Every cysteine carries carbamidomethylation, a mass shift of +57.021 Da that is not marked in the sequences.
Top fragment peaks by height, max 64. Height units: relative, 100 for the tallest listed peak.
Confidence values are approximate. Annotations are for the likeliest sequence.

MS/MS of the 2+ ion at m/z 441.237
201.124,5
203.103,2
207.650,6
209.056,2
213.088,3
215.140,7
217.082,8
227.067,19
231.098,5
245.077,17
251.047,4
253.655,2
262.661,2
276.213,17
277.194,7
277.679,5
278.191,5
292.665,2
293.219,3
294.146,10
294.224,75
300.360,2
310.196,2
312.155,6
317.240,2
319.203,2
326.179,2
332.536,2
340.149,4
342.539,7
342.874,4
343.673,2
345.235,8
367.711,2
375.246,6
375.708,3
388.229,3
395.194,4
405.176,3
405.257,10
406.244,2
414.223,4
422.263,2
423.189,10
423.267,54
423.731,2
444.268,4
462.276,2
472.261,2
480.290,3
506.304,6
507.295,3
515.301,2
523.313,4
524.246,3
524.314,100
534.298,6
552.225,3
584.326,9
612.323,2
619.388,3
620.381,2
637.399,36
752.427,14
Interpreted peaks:
y_2	294.224
y_3	423.267
y_4	524.314
y_4++	262.661
y_5	637.399
y_5++	319.203
y_6	752.427
b_2	245.077
y_2-H2O	276.213
y_2-NH3	277.194
y_3-H2O	405.257
y_3-NH3	406.244
y_4-H2O	506.304
y_4-H2O++	253.655
y_5-H2O	619.388
y_5-H2O++	310.196
y_6-H2O++	367.711
b_2-H2O	227.067
b_3-H2O	340.149
a_2	217.082
int(TE-CO)	203.103
int(TE-H2O)	213.088
int(LT)	215.140
int(TE)	231.098
Rank 1: EDLTEIR[+6.0201] - 99%
Elemental formula: C30[13C]6H62N10O15 | Calculated mass: 880.4597 Da | Intensity explained: 72% | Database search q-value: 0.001 | Observed mass: 880.459 Da | Order not shown by the fragments: I6-R7

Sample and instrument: Organism: Homo sapiens. Sample conditions: strain: Jurkat (CD22BBz CAR clone) co-incubated with NALM6; material: cells; time: 15 min co-incubation; extract: phosphopeptides (TiO2 and Fe-NTA enrichment); fraction: high pH fraction 6. The protease used was trypsin. Mass spectrometer: Q Exactive HF-X. Fragmentation method: HCD.